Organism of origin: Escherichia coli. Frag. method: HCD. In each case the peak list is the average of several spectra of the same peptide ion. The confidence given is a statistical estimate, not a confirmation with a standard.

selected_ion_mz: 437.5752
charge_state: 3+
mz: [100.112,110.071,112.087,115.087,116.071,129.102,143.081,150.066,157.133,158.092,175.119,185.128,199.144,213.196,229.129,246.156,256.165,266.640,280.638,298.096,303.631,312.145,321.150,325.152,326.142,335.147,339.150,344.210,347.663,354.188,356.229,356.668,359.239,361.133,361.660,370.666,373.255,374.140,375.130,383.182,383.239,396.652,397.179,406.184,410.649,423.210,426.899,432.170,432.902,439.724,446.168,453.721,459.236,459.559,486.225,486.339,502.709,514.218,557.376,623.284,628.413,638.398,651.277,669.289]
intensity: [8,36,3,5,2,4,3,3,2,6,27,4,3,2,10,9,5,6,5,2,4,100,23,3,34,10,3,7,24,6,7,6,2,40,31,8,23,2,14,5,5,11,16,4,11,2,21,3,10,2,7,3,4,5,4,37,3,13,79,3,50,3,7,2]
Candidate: GGRT(+14.02)C(+57.02)HAAII(+14.02)AR
Conf.: 0.99
Chemical formula: C54H95N21O15S
Matched intensity: 37%
Residues whose order the peaks leave open: G1-C5
Annotated peaks: y5 557.376; y6 628.413; y4 486.339; immonium H 110.071; y1 175.119; y3 373.255; y2-NH3 229.129; y2 246.156; y3-NH3 356.229; y1-NH3 158.092; y7^2+ 383.239; AAI internal 256.165; immonium R-NH3 112.087